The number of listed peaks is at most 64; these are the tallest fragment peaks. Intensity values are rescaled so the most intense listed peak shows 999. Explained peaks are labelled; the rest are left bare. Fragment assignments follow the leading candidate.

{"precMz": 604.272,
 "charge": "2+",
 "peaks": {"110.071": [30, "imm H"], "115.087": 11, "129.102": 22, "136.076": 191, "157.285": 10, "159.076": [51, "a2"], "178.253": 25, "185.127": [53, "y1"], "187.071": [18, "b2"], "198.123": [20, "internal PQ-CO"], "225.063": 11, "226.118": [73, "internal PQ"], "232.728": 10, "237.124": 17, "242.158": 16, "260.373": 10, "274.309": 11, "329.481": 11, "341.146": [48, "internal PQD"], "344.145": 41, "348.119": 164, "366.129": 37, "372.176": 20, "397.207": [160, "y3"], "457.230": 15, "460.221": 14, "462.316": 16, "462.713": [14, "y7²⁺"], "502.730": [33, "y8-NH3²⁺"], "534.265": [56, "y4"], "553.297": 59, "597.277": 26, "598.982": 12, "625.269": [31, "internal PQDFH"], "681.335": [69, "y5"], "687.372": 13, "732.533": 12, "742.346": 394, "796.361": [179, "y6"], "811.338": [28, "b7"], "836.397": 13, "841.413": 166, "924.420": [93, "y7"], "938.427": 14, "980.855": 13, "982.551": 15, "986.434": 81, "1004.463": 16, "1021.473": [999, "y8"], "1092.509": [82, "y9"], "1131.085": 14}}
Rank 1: DAPQDFHPDR(+10.01)
Estimated probability: 99%
Mods: a heavy SILAC label on R10
Formula: C45[13C]6H72N12[15N]4O18
Cleavages seen: 8 of 9
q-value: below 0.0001
From protein: Filamin-A (FLNA, P21333)
Protein's organism: Homo sapiens
Precursor neutral mass: 1206.529 Da
Stretches of unproven order: P8-D9

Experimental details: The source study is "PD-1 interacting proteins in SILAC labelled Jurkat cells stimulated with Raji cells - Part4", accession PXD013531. Organism: Homo sapiens. Recorded for this sample: strain: Jurkat T cells with heavy-labelled Raji B cells; material: PD-1-OST affinity-purified complexes from cell lysate; extract: Strep-Tactin affinity purification. Protease for the digest: trypsin. Instrument | Orbitrap Fusion Lumos. Multiply charged fragments may be listed at their singly charged m/z, since the data were charge-deconvoluted.